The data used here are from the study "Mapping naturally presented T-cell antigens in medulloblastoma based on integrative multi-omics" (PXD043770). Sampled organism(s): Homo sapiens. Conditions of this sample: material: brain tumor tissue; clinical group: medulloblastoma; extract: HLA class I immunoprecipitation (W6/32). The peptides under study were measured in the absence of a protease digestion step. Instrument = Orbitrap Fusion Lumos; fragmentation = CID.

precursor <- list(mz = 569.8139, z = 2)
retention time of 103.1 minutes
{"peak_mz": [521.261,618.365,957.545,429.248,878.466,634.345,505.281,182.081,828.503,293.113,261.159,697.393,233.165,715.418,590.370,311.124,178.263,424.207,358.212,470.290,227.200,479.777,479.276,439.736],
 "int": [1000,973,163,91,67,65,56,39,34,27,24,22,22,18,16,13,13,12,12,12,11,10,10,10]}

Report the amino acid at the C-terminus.
The residue is tyrosine (Y).

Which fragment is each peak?
182.081 = y1 | 233.165 = a2 | 261.159 = b2 | 293.113 = y2-H2O | 311.124 = y2 | 358.212 = b3 | 424.207 = y3 | 505.281 = b4 | 521.261 = y4 | 590.370 = a5 | 618.365 = b5 | 634.345 = y5 | 697.393 = internal-PFLPLE | 715.418 = b6 | 828.503 = b7 | 878.466 = y7 | 957.545 = b8

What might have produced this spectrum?
FIPFLPLEY
How sure: 99%
Other contenders: none

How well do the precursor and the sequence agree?
The m/z calculates to 569.8128, so the error is +1.9 ppm.